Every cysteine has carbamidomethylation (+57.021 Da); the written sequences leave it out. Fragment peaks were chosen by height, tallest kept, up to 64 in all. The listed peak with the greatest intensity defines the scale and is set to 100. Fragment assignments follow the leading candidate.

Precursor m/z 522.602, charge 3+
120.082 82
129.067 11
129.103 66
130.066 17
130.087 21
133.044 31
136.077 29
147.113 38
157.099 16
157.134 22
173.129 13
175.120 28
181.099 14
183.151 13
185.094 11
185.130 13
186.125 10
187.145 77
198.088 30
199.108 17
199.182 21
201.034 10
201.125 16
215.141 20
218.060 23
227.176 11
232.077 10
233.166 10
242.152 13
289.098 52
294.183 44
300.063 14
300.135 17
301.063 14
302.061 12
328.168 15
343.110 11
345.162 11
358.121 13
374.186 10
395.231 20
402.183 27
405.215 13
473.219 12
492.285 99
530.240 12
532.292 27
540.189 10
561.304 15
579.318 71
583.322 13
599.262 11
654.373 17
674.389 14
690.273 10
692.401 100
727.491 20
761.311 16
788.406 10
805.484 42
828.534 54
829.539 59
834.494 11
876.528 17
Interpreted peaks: 147.11 [y1+], 294.18 [y2+], 395.23 [y3+], 492.29 [y4+], 579.32 [y5+], 692.40 [y6+], 805.48 [y7+], 876.53 [y8+], 218.06 [b2+], 289.10 [b3+], 402.18 [b4+], 530.24 [b5+], 690.27 [b6+], 761.31 [b7+], 129.10 [y1-H2O+], 130.09 [y1-NH3+], 561.30 [y5-H2O+], 674.39 [y6-H2O+], 374.19 [a4+], 157.10 [internal SP-CO], 157.13 [internal AL-CO], 173.13 [internal LS-CO], 181.10 [internal PT-H2O], 185.09 [internal SP], 185.13 [internal AL], 199.11 [internal PT], 199.18 [internal IL-CO], 201.13 [internal LS], 227.18 [internal IL], 232.08 [internal CA], 242.15 [internal LQ], 345.16 [internal CAL], 473.22 [internal CALQ], 120.08 [imm. F], 133.04 [imm. C(cam)]
Peptide: GCALQCAILSPTFK, 0.99
Modified residues: only the fixed ones
Chemical formula: C68H112N18O20S2
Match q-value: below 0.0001
Measured neutral mass: 1564.784 Da
Order not shown by the fragments: G1-C2

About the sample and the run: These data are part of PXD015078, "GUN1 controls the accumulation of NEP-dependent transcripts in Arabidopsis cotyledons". The sample under study is from Arabidopsis thaliana. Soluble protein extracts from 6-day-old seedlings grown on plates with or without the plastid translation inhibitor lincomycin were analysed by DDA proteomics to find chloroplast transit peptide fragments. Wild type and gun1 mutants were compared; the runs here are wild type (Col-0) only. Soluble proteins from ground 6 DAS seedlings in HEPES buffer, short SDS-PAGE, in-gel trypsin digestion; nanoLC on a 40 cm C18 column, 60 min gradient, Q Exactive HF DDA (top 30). Sample details: strain: Col-0; genotype: wild type; material: seedlings (cotyledons); treatment: none (no lincomycin); time: 6 days after sowing; extract: soluble protein fraction. Protease used: trypsin.